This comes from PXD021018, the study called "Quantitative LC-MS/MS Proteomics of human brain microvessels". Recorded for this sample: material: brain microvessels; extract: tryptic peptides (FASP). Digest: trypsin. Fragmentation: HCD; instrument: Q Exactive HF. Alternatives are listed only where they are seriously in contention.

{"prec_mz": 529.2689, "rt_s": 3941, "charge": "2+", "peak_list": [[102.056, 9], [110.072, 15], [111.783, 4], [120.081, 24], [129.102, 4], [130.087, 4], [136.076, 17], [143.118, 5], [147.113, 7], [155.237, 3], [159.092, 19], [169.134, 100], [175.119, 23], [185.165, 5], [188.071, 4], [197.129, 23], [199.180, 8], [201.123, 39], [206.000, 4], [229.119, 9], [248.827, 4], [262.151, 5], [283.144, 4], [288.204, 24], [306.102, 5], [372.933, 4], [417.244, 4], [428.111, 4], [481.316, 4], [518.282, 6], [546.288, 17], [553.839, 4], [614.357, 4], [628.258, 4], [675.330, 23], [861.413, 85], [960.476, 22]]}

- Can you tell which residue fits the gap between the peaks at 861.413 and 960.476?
  The distance between the peaks is 99.063, which fits the residue mass of valine (V), 99.068.

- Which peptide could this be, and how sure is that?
  1) PVWEEELR, 0.99

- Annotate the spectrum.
  169.134 -> a2 | 861.413 -> y6 | 288.204 -> y2 | 175.119 -> y1 | 675.330 -> y5 | 197.129 -> b2 | 960.476 -> y7 | 159.092 -> imm. W | 546.288 -> y4 | 102.056 -> imm. E | 417.244 -> y3

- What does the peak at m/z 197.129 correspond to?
  The ion b2 gives the peak at m/z 197.129; it corresponds to the first 2 residues (PV), charge 1+.

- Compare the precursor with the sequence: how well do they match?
  Theory gives m/z 529.2693; the error is then -0.7 ppm.

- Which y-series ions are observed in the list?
  y1, y2, y3, y4, y5, y6 and y7.

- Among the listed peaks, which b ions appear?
  b2.